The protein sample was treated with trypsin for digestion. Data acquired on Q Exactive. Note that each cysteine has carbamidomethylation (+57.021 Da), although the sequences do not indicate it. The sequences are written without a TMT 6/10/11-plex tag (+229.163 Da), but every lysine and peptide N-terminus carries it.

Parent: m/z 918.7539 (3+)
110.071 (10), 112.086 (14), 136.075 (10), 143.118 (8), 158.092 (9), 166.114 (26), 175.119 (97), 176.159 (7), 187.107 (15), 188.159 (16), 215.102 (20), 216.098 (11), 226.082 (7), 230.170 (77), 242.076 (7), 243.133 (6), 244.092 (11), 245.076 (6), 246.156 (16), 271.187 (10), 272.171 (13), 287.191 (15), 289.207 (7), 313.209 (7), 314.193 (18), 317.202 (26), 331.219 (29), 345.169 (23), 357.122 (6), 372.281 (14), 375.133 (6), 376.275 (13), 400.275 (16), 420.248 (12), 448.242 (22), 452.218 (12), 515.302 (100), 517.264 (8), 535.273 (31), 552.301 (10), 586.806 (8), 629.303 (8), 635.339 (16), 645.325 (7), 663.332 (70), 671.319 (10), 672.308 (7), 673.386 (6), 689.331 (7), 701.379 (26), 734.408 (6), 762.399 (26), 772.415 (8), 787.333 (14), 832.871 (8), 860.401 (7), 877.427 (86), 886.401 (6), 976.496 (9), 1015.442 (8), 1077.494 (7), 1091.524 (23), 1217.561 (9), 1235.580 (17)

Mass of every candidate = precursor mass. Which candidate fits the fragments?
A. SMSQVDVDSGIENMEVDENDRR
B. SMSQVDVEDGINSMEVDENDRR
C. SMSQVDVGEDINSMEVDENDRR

The answer is SMSQVDVDSGIENMEVDENDRR, option A. The number of matched b and y ions is 15 for A, 13 for B and 13 for C.

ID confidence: almost certain, 99%
Annotated peaks: y1 at 175.119, b6 at 877.427, whole tag at 230.170, b4 at 663.332, b3 at 535.273, y2 at 331.219, y2(2+) at 166.114, b1 at 317.202, b5 at 762.399, b8 at 1091.524, y5(2+) at 345.169, b2 at 448.242, int VD at 215.102, y2-17 at 314.193, b10 at 1235.580, a4 at 635.339, int VD-28 at 187.107, y6-17 at 787.333, Imm-R-17 at 112.086, y7(2+) at 452.218, a2 at 420.248, int EN at 244.092, int SQ at 216.098, y5-18 at 671.319, y1-17 at 158.092, b10-18 at 1217.561, b7 at 976.496, b3-18 at 517.264, y8-17 at 1015.442, y5-17 at 672.308, b6-17 at 860.401, int EN-18 at 226.082, b4-18 at 645.325, y5 at 689.331, y2-18 at 313.209, a1 at 289.207, int ENM at 375.133, int DE at 245.076, int ENM-18 at 357.122, int IE at 243.133, y7-17 at 886.401, a5 at 734.408